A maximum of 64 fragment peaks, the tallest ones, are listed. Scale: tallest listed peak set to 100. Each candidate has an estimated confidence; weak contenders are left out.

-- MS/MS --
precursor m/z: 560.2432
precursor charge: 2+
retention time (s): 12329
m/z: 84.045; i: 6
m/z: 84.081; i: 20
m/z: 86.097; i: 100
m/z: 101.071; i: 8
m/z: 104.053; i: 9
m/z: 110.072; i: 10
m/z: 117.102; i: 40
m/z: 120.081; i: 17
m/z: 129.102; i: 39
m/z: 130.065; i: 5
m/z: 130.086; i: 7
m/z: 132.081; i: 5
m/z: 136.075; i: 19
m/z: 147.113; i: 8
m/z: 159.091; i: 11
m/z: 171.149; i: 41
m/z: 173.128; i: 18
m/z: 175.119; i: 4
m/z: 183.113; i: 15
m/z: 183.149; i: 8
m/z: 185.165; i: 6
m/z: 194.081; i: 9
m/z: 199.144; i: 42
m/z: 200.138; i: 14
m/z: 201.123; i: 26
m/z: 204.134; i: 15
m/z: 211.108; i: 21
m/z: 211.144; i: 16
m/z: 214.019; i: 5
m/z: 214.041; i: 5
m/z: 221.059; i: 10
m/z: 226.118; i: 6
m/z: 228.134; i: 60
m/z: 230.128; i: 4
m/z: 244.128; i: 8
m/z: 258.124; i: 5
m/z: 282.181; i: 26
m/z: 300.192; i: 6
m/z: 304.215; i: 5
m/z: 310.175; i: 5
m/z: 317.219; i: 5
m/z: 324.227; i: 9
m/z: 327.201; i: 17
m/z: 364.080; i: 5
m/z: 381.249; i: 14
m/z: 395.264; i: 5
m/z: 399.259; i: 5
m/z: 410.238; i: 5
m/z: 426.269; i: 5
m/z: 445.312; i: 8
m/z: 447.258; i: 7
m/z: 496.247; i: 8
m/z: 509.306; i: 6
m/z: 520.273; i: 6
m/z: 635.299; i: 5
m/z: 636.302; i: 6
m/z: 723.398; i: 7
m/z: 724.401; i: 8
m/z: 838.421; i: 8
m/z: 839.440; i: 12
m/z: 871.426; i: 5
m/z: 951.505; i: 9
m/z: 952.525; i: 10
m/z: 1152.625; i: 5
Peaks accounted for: 175.119 [y1], 496.247 [y4], 871.426 [y7], 364.080 [b3], 221.059 [a2], 86.097 [imm. L/I], 120.081 [imm. F]
Match: SC(+58.01)DFLSSFR - 95%
Chemical formula: C48H70N12O17S; Precursor error: +1.4 ppm

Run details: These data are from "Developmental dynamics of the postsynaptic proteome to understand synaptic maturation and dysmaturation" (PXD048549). Organisms in this study: Callithrix jacchus and Mus musculus. Recorded for this sample: health: normal; time: adult; extract: postsynaptic density fraction. Digestion protease: trypsin. The mass spectrometer used was Q Exactive HF-X, with HCD as the fragmentation method.